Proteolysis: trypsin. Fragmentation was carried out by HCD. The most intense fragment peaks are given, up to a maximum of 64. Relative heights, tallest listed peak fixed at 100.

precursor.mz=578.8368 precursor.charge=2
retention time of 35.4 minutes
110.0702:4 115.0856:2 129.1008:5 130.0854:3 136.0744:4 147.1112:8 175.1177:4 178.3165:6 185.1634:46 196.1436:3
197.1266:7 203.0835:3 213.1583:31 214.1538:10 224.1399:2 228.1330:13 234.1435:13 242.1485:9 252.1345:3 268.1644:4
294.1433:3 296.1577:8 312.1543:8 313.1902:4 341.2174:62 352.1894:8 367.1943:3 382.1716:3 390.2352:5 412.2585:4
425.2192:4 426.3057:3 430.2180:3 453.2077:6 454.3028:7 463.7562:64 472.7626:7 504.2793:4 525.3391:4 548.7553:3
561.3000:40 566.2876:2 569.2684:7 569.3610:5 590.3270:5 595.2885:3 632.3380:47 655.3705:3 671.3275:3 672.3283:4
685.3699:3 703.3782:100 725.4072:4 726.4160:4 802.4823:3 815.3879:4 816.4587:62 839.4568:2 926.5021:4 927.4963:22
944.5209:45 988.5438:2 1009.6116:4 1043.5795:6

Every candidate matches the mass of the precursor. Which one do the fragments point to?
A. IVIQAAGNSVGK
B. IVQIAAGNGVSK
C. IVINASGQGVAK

IVQIAAGNGVSK, option B.

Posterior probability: 99%
What each peak is: y1 +K at 147.1112 | y2 +S at 234.1435 | y4 +GV at 390.2352 | y5 +N at 504.2793 | y6 +G at 561.3000 | y7 +A at 632.3380 | y8 +A at 703.3782 | y8 2+ at 352.1894 | y9 +I at 816.4587 | y10 +Q at 944.5209 | y10 2+ at 472.7626 | y11 +V at 1043.5795 | b2 +IV at 213.1583 | b3 +Q at 341.2174 | b4 +I at 454.3028 | b5 +A at 525.3391 | y1-H2O at 129.1008 | y1-NH3 at 130.0854 | y8-H2O at 685.3699 | y10-H2O at 926.5021 | y10-NH3 at 927.4963 | y10-H2O 2+ at 463.7562 | a2 at 185.1634 | a4 at 426.3057 | int QI-CO at 214.1538 | int VQ at 228.1330 | int QI at 242.1485 | int QIA at 313.1902 | int VQIA at 412.2585